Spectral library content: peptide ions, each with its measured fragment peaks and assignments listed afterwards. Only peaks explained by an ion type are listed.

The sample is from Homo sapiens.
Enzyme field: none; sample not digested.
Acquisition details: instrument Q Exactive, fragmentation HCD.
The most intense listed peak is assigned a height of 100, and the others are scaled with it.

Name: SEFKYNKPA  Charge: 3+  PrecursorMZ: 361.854
84.05; I=8 "imm(E-H2O)"
84.08; I=35 "imm(K-NH3)"
87.06; I=7 "imm(N)"
102.06; I=18 "imm(E)"
120.08; I=46 "imm(F)"
136.08; I=20 "imm(Y)"
187.11; I=88 "y2"
189.09; I=100 "a2"
199.07; I=4 "b2-H2O"
217.08; I=32 "b2"
315.20; I=15 "y3"
352.19; I=11 "y6-NH3^2"
406.21; I=15 "int KYN"
425.73; I=6 "y7-NH3^2"
429.25; I=8 "y4"
434.24; I=59 "y7^2"
439.23; I=6 "int FKY"
489.76; I=27 "y8-H2O^2"
498.76; I=7 "y8^2"
534.30; I=7 "int KYNK"
575.29; I=5 "y5-NH3"
592.31; I=47 "y5"
720.40; I=12 "y6"
How sure: 99%